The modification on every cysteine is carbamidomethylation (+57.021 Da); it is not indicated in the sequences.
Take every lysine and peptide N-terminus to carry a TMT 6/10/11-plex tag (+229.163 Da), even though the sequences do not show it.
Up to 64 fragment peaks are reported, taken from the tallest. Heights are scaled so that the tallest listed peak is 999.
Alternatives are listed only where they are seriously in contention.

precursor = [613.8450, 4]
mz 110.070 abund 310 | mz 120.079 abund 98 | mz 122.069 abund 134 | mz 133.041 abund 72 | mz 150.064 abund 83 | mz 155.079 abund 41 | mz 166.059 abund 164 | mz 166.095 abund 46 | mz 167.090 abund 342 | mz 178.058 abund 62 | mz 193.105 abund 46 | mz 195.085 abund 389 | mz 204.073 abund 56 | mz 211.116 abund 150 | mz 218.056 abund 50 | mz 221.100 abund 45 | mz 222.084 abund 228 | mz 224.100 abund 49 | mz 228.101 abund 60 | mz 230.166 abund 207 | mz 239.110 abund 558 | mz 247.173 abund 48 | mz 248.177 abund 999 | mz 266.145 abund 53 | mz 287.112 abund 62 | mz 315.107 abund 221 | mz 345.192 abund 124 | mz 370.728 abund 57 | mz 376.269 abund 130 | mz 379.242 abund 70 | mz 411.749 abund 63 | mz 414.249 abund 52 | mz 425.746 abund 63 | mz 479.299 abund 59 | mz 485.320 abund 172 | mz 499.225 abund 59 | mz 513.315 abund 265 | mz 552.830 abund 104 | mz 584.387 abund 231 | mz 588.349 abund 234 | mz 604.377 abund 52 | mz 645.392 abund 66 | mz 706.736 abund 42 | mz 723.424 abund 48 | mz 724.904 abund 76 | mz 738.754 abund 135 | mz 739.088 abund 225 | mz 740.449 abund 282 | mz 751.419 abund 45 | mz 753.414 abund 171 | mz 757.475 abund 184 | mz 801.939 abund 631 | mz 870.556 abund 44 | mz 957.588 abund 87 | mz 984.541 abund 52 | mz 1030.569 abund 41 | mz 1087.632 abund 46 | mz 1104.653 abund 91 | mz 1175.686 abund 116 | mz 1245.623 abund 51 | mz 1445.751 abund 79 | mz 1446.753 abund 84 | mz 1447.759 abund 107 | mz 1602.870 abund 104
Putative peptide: THPSVVPGCIAFSLPQRK
Match probability: 99%
Mods: only the fixed ones | Formula: C105[13C]8H184N28[15N]2O28S | Error: -12.9 ppm | Matched intensity: 40% | Bonds covered: 10 of 17 | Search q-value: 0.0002 | Protein: Vesicle-fusing ATPase (Nsf, P46460) | Position in protein: 51-68 | Organism: Mus musculus | Stretches of unproven order: T1-V5, C9-I10, P15-R17
Assignments: 801.939 y12++ | 110.070 imm(H) | 740.449 y4-NH3 | 588.349 y8++ | 315.107 int. PGC | 230.166 cleaved tag | 757.475 y4 | 753.414 y11++ | 376.269 y1 | 1175.686 y8 | 552.830 y7++ | 1602.870 y12 | 120.079 imm(F) | 1104.653 y7 | 957.588 y6 | 724.904 y10++ | 133.041 imm(C(cam)) | 379.242 y4++ | 425.746 b6++ | 479.299 y6++ | 499.225 int. PGCIA | 370.728 y4-NH3++ | 984.541 y16-NH3++ | 723.424 a5 | 1087.632 y7-NH3 | 751.419 b5 | 870.556 y5

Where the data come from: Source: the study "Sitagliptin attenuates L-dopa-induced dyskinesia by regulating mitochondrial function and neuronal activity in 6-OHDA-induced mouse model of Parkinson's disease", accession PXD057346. The sample analysed here came from Mus musculus. Conditions of this sample: run type: fraction series; material: striatum; mixed conditions: vehicle + L-dopa and sitagliptin + L-dopa; fraction: fraction 05. The digestion used trypsin. Fragmentation was carried out by HCD, with Orbitrap Exploris 240 as the instrument.